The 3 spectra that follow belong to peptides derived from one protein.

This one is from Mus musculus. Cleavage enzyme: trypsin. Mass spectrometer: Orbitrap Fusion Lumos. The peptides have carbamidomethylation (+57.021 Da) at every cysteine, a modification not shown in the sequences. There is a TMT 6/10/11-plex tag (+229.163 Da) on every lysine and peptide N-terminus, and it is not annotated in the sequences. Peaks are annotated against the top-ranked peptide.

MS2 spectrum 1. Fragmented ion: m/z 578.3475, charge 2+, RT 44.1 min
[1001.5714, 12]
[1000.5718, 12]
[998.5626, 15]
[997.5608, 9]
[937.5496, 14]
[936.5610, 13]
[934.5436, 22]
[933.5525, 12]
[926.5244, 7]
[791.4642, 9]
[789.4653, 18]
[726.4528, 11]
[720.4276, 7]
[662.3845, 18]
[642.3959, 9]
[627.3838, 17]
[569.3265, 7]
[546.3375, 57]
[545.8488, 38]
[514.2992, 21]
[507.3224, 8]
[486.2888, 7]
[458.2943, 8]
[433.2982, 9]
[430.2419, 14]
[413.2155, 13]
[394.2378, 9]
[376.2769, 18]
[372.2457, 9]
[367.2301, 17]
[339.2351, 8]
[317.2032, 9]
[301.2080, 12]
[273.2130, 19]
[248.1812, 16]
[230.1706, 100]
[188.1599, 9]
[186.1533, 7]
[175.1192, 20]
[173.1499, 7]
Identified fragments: {"y1": 175.1192, "tag ion": 230.1706, "a1": 339.2351, "b1": 367.2301, "y4-17": 413.2155, "y4": 430.2419, "b2": 514.2992, "b3": 627.3838, "y6": 642.3959, "b4": 726.4528, "y7": 789.4653}
Peptide matches:
- HFIVPASR, probability 99%

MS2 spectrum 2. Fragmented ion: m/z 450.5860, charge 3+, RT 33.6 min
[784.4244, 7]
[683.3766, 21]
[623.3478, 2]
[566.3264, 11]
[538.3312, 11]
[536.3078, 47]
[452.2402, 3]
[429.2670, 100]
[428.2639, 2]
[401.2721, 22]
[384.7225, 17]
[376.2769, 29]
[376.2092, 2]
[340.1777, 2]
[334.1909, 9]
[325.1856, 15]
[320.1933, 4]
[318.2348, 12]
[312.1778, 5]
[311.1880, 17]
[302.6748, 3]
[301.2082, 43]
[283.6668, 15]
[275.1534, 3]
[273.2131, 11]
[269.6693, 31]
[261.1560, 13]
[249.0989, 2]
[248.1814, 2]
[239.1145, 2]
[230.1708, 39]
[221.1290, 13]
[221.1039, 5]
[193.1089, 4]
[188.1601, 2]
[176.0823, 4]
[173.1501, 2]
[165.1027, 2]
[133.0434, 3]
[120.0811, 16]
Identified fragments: {"imm(F)": 120.0811, "imm(C(cam))": 133.0434, "HT-18 internal": 221.1039, "tag ion": 230.1708, "HT internal": 239.1145, "a1": 273.2131, "b3-17(2+)": 275.1534, "b3(2+)": 283.6668, "b1": 301.2082, "b4-18(2+)": 325.1856, "b4(2+)": 334.1909, "y1": 376.2769, "a2": 401.2721, "b2": 429.2670, "y5-18(2+)": 452.2402, "y2": 536.3078, "a3": 538.3312, "b3": 566.3264, "y3": 683.3766, "y4": 784.4244}
Peptide matches:
- AQHTFCK, probability 99%

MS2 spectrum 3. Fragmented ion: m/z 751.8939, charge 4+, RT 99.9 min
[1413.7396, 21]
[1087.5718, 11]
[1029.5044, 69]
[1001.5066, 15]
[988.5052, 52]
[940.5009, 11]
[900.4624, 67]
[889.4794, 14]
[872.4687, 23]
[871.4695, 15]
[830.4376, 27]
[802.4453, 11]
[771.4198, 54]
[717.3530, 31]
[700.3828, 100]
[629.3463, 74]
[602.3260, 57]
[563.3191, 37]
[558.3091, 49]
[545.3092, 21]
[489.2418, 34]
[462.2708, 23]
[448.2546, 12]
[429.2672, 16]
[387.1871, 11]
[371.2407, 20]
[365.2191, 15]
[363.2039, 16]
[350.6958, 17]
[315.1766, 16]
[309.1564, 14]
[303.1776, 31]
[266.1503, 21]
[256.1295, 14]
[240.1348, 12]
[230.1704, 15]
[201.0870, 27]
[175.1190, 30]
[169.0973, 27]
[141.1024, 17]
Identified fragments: {"PA-28 internal": 141.1024, "PA internal": 169.0973, "y1": 175.1190, "EA internal": 201.0870, "tag ion": 230.1704, "PAA internal": 240.1348, "PPA internal": 266.1503, "y2": 303.1776, "PPPA internal": 363.2039, "PPAV internal": 365.2191, "SALD internal": 387.1871, "b2": 429.2672, "PPPAV internal": 462.2708, "y4": 489.2418, "b3": 558.3091, "PPPAVT internal": 563.3191, "y5": 602.3260, "b4": 629.3463, "b5": 700.3828, "y6": 717.3530, "b6": 771.4198, "y7": 830.4376, "a7": 872.4687, "b7": 900.4624, "y9": 988.5052, "a8": 1001.5066, "b8": 1029.5044, "y10": 1087.5718, "y14": 1413.7396}
Peptide matches:
- AQEAAAEEPPPAVTPAASVSALDLGEQR, probability 99%

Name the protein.
Centromere protein V (Cenpv, Q9CXS4).

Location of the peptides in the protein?
AQEAAAEEPPPAVTPAASVSALDLGEQR (65-92), HFIVPASR (161-168), AQHTFCK (188-194).

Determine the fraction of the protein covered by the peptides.
Covered: 43 of 252 residues = 17%.